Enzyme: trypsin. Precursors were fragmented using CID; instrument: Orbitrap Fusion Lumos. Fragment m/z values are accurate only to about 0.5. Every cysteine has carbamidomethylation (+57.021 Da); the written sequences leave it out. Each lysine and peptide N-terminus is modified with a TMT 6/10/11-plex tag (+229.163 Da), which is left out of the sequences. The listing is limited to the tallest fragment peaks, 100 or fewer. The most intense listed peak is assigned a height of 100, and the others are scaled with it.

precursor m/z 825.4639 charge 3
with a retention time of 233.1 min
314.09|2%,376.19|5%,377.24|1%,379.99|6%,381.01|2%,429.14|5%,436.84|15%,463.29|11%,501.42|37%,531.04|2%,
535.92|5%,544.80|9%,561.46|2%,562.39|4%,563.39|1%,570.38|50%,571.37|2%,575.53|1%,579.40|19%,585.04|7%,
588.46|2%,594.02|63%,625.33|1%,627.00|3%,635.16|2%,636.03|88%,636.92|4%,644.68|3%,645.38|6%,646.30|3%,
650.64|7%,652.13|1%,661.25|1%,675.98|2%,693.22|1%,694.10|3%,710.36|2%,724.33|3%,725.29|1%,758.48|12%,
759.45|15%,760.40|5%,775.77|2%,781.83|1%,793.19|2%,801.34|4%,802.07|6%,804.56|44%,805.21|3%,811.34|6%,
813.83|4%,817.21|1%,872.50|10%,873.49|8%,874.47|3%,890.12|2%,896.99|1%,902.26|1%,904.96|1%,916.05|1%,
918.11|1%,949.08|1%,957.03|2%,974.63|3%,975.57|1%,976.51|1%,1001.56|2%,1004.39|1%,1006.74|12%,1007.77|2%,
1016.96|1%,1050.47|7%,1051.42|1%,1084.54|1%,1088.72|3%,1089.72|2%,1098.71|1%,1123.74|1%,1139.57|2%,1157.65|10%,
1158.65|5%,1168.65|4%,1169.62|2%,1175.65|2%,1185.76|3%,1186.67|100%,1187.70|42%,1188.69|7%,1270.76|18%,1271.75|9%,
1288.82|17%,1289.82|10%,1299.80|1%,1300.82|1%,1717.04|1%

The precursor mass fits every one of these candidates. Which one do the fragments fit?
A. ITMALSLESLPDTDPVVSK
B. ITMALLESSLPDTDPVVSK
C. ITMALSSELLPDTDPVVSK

ITMALLESSLPDTDPVVSK, option B. b and y ion matches: 22 for A, 24 for B and 20 for C.

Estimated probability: 0.99
Fragment matches:
- y9, 1186.67
- b10-H2O²⁺, 636.03
- y9²⁺, 594.02
- y9 13C, 1187.70
- b7²⁺, 501.42
- b9-H2O²⁺, 579.40
- b10-H2O, 1270.76
- b10, 1288.82
- b5, 759.45
- b6²⁺, 436.84
- y5, 758.48
- b17²⁺, 1006.74
- y2, 463.29
- b6, 872.50
- b9-H2O, 1157.65
- b10 13C, 1289.82
- b10-H2O 13C, 1271.75
- b8²⁺, 544.80
- y6, 873.49
- y10²⁺, 650.64
- y1, 376.19
- b5 13C, 760.40
- b9-H2O 13C, 1158.65
- y3, 562.39
- b13²⁺, 801.34
- y9-H2O, 1168.65
- b8, 1088.72
- y6 13C, 874.47
- y7, 974.63
- y11²⁺, 694.10
- b7, 1001.56
- b9²⁺, 588.46
- b9, 1175.65
- b8 13C, 1089.72
- y3 13C, 563.39
- y7 13C, 975.57
- y1 13C, 377.24